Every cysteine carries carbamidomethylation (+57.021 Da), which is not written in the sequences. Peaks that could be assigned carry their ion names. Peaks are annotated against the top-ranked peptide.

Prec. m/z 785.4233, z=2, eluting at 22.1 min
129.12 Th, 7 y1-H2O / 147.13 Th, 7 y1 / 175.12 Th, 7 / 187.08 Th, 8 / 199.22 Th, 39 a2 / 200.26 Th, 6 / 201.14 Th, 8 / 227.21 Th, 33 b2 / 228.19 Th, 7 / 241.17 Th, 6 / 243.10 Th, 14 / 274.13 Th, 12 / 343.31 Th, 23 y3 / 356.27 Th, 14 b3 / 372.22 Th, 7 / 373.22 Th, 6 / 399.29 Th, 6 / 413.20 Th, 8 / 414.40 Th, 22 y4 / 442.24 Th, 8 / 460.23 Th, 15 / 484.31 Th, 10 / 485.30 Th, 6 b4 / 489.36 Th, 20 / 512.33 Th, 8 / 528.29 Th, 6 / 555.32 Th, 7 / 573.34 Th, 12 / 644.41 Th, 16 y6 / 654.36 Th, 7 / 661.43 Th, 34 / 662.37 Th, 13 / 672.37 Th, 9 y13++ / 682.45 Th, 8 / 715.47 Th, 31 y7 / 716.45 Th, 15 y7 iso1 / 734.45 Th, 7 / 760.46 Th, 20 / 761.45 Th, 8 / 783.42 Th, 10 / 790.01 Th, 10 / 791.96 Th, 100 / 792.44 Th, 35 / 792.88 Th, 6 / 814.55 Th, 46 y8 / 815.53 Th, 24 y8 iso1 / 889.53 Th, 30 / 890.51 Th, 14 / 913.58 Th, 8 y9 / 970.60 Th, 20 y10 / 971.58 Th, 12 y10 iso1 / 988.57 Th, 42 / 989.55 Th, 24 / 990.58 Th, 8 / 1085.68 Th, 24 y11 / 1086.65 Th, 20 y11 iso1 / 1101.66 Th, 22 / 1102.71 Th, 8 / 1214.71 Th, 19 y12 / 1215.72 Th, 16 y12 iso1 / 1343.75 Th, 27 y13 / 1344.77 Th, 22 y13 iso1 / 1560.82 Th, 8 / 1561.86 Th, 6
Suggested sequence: LLEEDGVVATEAPVK, probability 0.99
Mods: none
Calculated monoisotopic mass: 1568.8298 Da
Cleavages seen: 11 of 14
Organism: Nitrosopumilus maritimus
Precursor neutral mass: 1568.832 Da
Residues the ladder does not order: T10-E11, P13-V14

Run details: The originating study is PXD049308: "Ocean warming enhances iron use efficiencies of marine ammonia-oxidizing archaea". Material from Nitrosopumilus maritimus SCM1 was analysed. Digestion of the proteins employed trypsin. The instrument was Orbitrap Fusion. MS2 resolution: low (0.5 m/z tolerance).